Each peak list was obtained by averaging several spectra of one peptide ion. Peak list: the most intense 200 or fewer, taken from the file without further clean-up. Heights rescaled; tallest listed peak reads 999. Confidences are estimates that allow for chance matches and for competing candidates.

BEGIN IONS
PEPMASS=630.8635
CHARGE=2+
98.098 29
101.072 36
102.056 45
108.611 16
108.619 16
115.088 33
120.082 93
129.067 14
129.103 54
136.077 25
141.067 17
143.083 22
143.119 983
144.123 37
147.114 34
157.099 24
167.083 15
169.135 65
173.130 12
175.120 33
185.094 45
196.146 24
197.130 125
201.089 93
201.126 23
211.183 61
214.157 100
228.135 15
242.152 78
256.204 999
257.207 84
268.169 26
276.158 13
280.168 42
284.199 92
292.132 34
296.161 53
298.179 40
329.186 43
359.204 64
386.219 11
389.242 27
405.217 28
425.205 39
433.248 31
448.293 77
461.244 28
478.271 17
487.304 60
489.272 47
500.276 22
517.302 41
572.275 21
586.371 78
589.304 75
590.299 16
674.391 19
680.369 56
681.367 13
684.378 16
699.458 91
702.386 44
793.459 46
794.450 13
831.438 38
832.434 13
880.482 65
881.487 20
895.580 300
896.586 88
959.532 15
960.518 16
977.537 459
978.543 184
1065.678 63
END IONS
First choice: [Carbamidomethyl]-LLPSLYQLEK
ID confidence: very strong, 99%
Mods: carbamidomethylation on the N-terminus; Elemental formula: C59H97N13O17; Theoretical neutral mass: 1259.7125 Da; Cleavages seen: 8 of 9; Species: Escherichia coli
Annotated peaks: 256.204 -> a2, 143.119 -> a1, 977.537 -> y8, 978.543 -> y8 isotope, 214.157 -> internal-QL-CO, 284.199 -> b2, 257.207 -> a2 isotope, 242.152 -> internal-QL, 589.304 -> internal-PSLYQ, 880.482 -> y7, 680.369 -> y5, 129.103 -> y1-H2O, 489.272 -> y8++, 793.459 -> y6, 102.056 -> imm(E), 185.094 -> internal-PS, 702.386 -> internal-PSLYQL, 280.168 -> internal-LPS-H2O, 517.302 -> y4, 298.179 -> internal-LPS, 144.123 -> a1 isotope, 101.072 -> imm(Q), 147.114 -> y1, 292.132 -> internal-YQ, 405.217 -> internal-LYQ, 461.244 -> internal-PSLY, 389.242 -> y3, 136.077 -> imm(Y), 157.099 -> internal-PS-CO, 201.126 -> internal-SL, 500.276 -> y4-NH3, 881.487 -> y7 isotope, 960.518 -> y8-NH3, 590.299 -> internal-PSLYQ isotope, 167.083 -> internal-PS-H2O, 959.532 -> y8-H2O, 276.158 -> y2, 681.367 -> y5 isotope, 794.450 -> y6 isotope, 173.130 -> internal-SL-CO

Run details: Sampled organism(s): Escherichia coli. Fragmentation method: HCD.